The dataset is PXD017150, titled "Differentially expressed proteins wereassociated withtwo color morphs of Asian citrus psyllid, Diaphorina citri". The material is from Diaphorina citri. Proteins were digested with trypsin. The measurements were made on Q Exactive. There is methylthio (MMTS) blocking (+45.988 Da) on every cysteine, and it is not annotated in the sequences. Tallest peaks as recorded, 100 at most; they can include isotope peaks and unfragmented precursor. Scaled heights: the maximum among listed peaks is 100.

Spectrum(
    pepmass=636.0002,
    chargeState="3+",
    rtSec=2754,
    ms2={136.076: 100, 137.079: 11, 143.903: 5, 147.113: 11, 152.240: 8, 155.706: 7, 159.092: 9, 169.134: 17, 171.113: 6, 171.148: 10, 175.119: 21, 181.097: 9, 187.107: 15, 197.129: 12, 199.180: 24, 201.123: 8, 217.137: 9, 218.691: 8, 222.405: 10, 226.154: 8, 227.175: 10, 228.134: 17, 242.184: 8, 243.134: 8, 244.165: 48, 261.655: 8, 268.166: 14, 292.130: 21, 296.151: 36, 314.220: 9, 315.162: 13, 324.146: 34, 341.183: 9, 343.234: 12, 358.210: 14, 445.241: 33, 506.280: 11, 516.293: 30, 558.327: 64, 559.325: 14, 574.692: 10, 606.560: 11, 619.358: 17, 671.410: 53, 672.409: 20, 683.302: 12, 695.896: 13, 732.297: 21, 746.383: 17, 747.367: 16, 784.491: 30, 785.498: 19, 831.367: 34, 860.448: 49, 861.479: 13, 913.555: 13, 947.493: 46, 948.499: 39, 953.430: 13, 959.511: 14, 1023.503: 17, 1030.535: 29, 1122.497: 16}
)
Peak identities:
  136.076 immonium Y
  558.327 y5
  671.410 y6
  244.165 y2
  831.367 b7
  445.241 y4
  784.491 y7
  732.297 b6
  672.409 y6 iso1
  785.498 y7 iso1
  1122.497 b9
  358.210 y3
  137.079 immonium Y iso1
  147.113 y1
  341.183 y3-NH3
  226.154 y2-H2O
Match: MKNENDVYQLIISNPK (confidence 90%)
Error: +6.4 ppm; Intensity explained: 40%; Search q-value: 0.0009; Protein: LOW QUALITY PROTEIN: twitchin-like (LOC103512392, A0A3Q0IZK0); Protein's organism: Diaphorina citri; Precursor neutral mass: 1904.979 Da